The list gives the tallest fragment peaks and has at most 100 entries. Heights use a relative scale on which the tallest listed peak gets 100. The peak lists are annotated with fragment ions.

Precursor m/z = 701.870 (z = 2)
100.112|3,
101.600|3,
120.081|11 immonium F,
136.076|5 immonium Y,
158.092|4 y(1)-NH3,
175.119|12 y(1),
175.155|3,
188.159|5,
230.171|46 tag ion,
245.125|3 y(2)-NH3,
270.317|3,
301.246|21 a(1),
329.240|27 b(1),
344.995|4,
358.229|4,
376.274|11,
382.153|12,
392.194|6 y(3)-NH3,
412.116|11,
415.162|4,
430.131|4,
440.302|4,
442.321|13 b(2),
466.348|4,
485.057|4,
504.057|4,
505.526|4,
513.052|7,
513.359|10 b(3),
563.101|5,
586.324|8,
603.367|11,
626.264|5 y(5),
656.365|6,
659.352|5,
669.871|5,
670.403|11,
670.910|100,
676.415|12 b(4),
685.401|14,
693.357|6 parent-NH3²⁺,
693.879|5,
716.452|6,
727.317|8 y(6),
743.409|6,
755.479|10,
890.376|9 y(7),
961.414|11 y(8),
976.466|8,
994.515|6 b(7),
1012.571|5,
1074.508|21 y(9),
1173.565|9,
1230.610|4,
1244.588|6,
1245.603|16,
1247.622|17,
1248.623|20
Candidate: [TMT6plex]-VLAYTGC[Carbamidomethyl]FSR
Probability correct: 99%
Mods: a TMT 6/10/11-plex tag on the N-terminus and carbamidomethylation on C7
Chemical formula: C60[13C]4H100N15[15N]O17S
Cleavages seen: 7 of 9
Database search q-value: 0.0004
From protein: Ubiquitin carboxyl-terminal hydrolase 32 (Usp32, F8VPZ3)
Position in protein: 635-644
Order not fixed by the main ion series: G6-C7, F8-S9

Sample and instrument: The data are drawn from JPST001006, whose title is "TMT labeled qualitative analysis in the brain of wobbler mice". Taxonomy: Mus musculus. Experimental condition: material: brain; tmt mix: wobbler and wild type; fraction: 5. Protease used: trypsin. Mass spectrometer used: Q Exactive.